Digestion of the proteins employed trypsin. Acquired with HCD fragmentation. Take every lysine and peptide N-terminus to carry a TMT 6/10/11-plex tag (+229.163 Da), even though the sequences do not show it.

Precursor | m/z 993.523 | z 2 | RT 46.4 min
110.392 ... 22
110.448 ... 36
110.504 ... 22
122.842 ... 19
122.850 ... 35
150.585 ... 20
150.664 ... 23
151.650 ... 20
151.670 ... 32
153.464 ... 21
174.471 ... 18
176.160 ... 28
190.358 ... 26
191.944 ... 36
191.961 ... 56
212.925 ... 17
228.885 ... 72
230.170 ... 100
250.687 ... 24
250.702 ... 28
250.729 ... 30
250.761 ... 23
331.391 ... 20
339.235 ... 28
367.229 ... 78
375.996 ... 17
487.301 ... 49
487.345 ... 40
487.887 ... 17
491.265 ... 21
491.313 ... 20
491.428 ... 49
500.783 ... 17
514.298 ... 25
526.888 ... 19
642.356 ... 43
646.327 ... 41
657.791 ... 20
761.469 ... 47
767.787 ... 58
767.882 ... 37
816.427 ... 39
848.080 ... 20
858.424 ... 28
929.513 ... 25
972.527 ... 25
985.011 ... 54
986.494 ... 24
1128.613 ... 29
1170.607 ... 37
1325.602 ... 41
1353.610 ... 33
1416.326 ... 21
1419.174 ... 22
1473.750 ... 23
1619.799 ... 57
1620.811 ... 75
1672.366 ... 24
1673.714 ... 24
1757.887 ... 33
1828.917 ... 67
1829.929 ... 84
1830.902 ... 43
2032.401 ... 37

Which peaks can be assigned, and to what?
[(230.170, "intact tag"), (339.235, "a1"), (367.229, "b1"), (500.783, "y9²⁺"), (514.298, "b2"), (642.356, "b3"), (646.327, "y5"), (816.427, "y7"), (858.424, "b5"), (929.513, "y8"), (985.011, "parent-NH3²⁺"), (986.494, "b6"), (1128.613, "y10"), (1170.607, "b8"), (1619.799, "y14"), (1620.811, "y14 M+1")]

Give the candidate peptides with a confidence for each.
  HFQSEQAIAVNQQTR | 99%